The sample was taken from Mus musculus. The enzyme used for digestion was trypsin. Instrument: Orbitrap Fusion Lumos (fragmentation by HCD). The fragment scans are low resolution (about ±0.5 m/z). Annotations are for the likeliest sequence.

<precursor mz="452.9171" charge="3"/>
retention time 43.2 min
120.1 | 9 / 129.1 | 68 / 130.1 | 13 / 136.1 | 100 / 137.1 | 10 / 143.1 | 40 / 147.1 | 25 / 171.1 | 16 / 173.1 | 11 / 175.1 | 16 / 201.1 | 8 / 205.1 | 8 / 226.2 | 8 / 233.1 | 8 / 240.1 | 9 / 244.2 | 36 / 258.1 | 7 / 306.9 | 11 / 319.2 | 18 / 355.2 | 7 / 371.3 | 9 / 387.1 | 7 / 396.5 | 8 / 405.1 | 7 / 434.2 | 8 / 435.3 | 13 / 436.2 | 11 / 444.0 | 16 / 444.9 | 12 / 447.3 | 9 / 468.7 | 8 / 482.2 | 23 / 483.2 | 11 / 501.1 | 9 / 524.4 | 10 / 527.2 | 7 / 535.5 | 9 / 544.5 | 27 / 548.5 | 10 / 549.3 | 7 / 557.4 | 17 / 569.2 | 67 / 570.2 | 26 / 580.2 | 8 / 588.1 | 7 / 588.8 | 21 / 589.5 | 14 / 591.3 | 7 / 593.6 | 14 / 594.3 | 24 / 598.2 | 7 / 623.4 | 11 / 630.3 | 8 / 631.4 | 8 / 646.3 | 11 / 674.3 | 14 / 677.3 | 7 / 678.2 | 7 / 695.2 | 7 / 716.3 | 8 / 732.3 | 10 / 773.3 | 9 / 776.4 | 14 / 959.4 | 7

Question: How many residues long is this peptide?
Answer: Residue count: 12.

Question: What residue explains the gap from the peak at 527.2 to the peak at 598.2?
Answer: The gap is 71.0, which matches alanine (A), residue mass 71.0.

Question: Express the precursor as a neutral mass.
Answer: From (m/z − 1.00728) × 3 we get 1355.729 Da.

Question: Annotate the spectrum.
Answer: 147.1: y1 +K, 244.2: y2 +P, 630.3: y5 +EKE, 959.4: y8 +EAE, 544.5: y9 2+ +K, 594.3: y10 2+ +V, 396.5: y10 3+, 434.2: y11 3+ +L, 171.1: b2 +GL, 527.2: b5 +VKE, 598.2: b6 +A, 557.4: b10 2+, 129.1: y1-H2O, 226.2: y2-H2O, 548.5: b10-H2O 2+, 143.1: a2, 447.3: parent-H2O 3+

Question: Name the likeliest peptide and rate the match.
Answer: GLVKEAEEKEPK [confident]

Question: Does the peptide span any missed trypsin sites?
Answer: 2 missed, following K4 and K9.

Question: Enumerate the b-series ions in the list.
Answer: b2, b5, b6 and b10.

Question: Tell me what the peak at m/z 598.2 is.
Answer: The peak at m/z 598.2 is b6: the first 6 residues (GLVKEA), charge 1+.

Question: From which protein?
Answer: Golgi apparatus protein 1 (Glg1, Q61543), residues 269 to 280.